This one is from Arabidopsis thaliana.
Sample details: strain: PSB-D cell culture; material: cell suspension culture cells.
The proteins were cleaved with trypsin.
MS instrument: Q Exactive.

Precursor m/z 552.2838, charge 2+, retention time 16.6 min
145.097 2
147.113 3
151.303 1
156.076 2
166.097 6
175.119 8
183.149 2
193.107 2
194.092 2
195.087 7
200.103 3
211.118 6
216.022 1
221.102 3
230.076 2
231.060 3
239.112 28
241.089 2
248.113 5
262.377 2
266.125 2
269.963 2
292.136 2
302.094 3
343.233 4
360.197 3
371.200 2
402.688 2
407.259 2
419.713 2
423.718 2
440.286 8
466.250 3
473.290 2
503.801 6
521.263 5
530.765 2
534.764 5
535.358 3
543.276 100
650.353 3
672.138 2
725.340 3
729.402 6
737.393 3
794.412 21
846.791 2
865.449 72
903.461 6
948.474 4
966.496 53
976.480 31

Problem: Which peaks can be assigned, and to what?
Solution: 175.119 = y1; 650.353 = y5; 737.393 = y6; 794.412 = y7; 865.449 = y8; 966.496 = y9; 239.112 = b2; 371.200 = y3-17; 360.197 = y6-18^2; 948.474 = y9-18; 221.102 = b2-18; 292.136 = b3-18; 211.118 = a2; 543.276 = parent-18^2

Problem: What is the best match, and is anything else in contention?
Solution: HTAGSVYNVR (confidence 0.99)